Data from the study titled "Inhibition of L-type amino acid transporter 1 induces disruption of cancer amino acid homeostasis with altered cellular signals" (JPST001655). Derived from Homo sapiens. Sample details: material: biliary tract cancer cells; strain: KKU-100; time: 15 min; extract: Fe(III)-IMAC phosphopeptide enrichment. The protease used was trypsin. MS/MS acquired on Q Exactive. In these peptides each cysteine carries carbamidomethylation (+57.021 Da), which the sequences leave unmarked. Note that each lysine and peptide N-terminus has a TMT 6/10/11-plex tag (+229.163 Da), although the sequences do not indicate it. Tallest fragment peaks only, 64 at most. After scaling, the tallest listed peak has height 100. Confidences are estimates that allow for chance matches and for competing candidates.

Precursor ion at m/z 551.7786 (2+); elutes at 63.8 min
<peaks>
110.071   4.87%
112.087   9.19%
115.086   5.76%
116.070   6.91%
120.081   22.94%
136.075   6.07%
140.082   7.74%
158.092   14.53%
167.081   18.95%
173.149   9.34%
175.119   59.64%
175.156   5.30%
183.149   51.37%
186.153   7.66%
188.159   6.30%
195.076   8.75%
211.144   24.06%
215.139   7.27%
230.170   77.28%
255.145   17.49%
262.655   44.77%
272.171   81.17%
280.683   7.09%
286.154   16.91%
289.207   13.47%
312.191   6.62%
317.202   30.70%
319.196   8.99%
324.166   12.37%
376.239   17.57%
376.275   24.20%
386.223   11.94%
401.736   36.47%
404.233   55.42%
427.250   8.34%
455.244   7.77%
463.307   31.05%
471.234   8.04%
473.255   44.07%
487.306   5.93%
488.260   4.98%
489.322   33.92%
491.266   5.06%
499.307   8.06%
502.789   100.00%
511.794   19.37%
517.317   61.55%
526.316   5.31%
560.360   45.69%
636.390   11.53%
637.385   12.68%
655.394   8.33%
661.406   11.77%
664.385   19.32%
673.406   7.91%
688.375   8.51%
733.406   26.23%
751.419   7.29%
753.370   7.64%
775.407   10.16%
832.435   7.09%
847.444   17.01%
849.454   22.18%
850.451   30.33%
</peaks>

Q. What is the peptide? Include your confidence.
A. {"SSLFS[+79.9663]PR": "99%"}

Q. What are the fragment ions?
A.
112.087,immonium R-17
120.081,immonium F
158.092,y1-17
175.119,y1
230.170,intact tag
255.145,y2-17
272.171,y2
289.207,a1
317.202,b1
376.239,a2
386.223,b2-18
404.233,b2
488.260,y4-98
489.322,a3
499.307,b3-18
502.789,precursor-98^2+
517.317,b3
636.390,a4
664.385,b4
688.375,y6-98
733.406,b5-98